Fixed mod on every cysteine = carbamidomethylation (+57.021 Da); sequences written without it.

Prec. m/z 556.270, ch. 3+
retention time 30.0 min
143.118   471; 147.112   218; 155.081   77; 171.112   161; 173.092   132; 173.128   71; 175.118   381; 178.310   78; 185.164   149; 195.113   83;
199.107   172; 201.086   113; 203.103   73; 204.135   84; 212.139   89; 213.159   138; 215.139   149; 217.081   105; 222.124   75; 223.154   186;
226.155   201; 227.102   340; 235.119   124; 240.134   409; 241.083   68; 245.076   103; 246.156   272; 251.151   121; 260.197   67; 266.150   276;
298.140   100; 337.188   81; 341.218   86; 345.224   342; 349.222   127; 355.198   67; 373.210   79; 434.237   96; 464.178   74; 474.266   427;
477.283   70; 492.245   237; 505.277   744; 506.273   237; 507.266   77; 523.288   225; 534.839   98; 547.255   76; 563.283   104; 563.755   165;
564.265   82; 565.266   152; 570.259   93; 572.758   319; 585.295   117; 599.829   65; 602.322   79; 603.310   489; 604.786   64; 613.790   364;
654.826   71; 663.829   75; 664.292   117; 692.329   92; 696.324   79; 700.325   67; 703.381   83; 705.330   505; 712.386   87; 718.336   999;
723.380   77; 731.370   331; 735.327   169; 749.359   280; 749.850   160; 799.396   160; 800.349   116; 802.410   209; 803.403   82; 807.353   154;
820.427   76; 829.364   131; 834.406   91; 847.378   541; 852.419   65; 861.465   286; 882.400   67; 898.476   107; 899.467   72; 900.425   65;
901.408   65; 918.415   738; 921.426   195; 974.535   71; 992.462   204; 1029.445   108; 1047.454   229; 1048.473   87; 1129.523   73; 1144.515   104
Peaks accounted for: int VA-CO = 143.118; int VA = 171.112; int EA-CO = 173.092; y(1)+ = 175.118; int PP = 195.113; int PE-CO = 199.107; int EA = 201.086; int ED-CO = 217.081; int KP = 226.155; int PE = 227.102; b(2)-H2O+ = 240.134; int ED = 245.076; y(2)+ = 246.156; int PPA = 266.150; int APE = 298.140; b(3)-H2O+ = 337.188; y(3)+ = 345.224; b(3)+ = 355.198; b(4)-H2O+ = 434.237; y(4)+ = 474.266; int PPAPE = 492.245; b(5)-H2O+ = 505.277; b(5)+ = 523.288; int PPAPEA = 563.283; y(10)-H2O++ = 563.755; y(10)++ = 572.758; y(5)-H2O+ = 585.295; y(5)+ = 603.310; y(13)-H2O++ = 696.324; y(6)-H2O+ = 700.325; y(13)++ = 705.330; y(6)+ = 718.336; b(7)-H2O+ = 731.370; b(8)-H2O+ = 802.410; y(7)-H2O+ = 829.364; y(7)+ = 847.378; y(8)+ = 918.415; y(9)-H2O+ = 1029.445; y(9)+ = 1047.454; y(10)+ = 1144.515
Peptide: EKPPAPEAEDEEVAR (prob. 99%)
PTMs: none
Formula: C70H111N19O28
Calculated mass: 1665.7846 Da
Bond coverage: 12 of 14
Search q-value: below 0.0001
Source protein: NADP-retinol dehydrogenase (RDH13, A0A6J2F571)
Location: 293-307
Species: Zalophus californianus
Measured neutral mass: 1665.788 Da

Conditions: The sample is from Zalophus californianus. Sample conditions: material: cerebrospinal fluid; setting: stranded animals in rehabilitation, collected post-mortem. The protease here was trypsin. Spectra were acquired on Orbitrap Fusion Lumos.